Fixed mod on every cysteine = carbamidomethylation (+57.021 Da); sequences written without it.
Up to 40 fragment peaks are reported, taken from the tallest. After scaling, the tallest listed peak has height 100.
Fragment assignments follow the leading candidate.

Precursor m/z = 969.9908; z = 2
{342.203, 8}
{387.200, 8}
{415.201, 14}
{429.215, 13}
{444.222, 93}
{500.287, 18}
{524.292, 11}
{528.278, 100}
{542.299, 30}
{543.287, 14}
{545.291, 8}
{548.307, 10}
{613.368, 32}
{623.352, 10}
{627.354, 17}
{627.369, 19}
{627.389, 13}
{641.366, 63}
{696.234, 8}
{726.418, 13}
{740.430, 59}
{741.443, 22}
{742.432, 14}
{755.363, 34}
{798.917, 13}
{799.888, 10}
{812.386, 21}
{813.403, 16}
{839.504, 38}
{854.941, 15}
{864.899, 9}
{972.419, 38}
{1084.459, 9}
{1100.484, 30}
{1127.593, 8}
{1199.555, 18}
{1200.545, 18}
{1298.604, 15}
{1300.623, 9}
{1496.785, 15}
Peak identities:
387.20: y3+ +RPD
444.22: y4+ +G
543.29: y5+ +V
755.36: y7+ +PD
812.39: y8+ +G
972.42: y9+ +C
1100.48: y10+ +Q
1199.56: y11+ +V
1298.60: y12+ +V
342.20: b3+ +LVE
528.28: b4+ +W
641.37: b5+ +I
740.43: b6+ +V
839.50: b7+ +V
1127.59: b9+ +QC
854.94: b15++
623.35: b5-H2O+
500.29: a4+
613.37: a5+
429.22: int. EWI
Rank 1: LVEWIVVQCGPDVGRPD
Match probability: 0.99
Competing matches: none found
Modifications: only the fixed ones | Molecular formula: C86H135N23O26S | Monoisotopic mass: 1937.9669 Da | Intensity explained: 69% | Bond coverage: 12 of 16 | Measured neutral mass: 1937.967 Da | Specificity: one end was not made by the enzyme | Residues whose order the peaks leave open: L1-E3, P11-D12, P16-D17

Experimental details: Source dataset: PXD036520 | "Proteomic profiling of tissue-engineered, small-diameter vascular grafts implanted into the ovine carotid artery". The sample originates from Ovis aries. The sample was digested using trypsin. Mass spectrometer: timsTOF Pro.